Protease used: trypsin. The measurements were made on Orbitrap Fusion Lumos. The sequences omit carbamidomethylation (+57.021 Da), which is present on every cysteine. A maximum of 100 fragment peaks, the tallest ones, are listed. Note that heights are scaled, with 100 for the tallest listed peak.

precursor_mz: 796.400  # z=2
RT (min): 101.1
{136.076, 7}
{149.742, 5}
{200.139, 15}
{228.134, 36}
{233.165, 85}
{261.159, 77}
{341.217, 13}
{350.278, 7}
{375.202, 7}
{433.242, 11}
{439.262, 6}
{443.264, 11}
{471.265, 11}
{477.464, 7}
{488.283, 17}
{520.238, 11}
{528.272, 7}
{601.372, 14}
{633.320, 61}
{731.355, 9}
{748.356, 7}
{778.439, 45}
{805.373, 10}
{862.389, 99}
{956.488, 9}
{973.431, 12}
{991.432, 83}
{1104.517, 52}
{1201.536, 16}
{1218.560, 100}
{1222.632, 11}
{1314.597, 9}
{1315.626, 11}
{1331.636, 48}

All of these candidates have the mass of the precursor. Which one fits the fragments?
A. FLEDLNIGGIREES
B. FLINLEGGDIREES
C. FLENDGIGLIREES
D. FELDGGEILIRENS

B. Matching b and y ions: 4 for A, 12 for B, 4 for C and 0 for D.

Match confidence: 99%
Peak labels:
int IN-CO	200.14
int IN	228.13
a2	233.17
b2	261.16
int LIN	341.22
b4-NH3	471.27
b4	488.28
y4	520.24
b5	601.37
y5	633.32
y6	748.36
y7	805.37
y8	862.39
y9-H2O	973.43
y9	991.43
y10	1104.52
y11-NH3	1201.54
y11	1218.56
y12	1331.64